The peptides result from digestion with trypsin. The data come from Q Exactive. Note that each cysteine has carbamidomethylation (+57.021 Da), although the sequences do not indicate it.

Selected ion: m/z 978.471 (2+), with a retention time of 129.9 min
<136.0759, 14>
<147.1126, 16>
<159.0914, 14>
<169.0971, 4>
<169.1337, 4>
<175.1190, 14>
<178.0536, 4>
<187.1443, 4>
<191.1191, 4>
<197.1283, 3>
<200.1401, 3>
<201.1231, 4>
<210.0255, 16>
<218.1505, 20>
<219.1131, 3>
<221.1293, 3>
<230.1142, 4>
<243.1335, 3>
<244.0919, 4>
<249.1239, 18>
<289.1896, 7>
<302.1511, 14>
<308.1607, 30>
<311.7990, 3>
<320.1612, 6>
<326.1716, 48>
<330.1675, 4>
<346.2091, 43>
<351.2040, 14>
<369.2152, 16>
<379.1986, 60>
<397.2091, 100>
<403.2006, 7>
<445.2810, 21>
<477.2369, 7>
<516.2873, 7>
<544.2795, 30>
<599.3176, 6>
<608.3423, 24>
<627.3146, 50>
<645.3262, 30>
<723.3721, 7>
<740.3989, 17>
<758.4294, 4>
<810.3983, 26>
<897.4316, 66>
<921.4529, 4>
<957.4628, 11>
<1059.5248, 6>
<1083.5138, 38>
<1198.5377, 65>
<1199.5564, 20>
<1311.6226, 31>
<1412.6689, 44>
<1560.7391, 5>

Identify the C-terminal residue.
It is lysine (K).

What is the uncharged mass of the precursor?
Evaluating 2 × (m/z − 1.00728) gives 1954.927 Da.

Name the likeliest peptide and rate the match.
(-17.03)-QLTAFTLDWSSDYVGAAK (99%)

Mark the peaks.
b4 397.2091
y9 897.4316
y11 1198.5377
b4-H2O 379.1986
b6-H2O 627.3146
b3 326.1716
y13 1412.6689
y4 346.2091
y10 1083.5138
y12 1311.6226
b6 645.3262
b3-H2O 308.1607
b5 544.2795
y8 810.3983
y6 608.3423
y5 445.2810
y2 218.1505
int(FT) 249.1239
b7-H2O 740.3989
y1 147.1126
a4 369.2152
int(TAF-H2O) 302.1511
imm(W) 159.0914
imm(Y) 136.0759
y7 723.3721
y3 289.1896
int(FTLD) 477.2369
int(TAF) 320.1612
b9 1059.5248
int(TLD) 330.1675
int(AF-CO) 191.1191
y2-NH3 201.1231
a2 197.1283
int(AF) 219.1131
int(FT-CO) 221.1293
y2-H2O 200.1401

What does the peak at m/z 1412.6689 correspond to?
m/z 1412.6689 is identified as y13, representing the last 13 residues (TLDWSSDYVGAAK), charge 1+.

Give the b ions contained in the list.
b3, b4, b5, b6 and b9.

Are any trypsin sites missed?
No.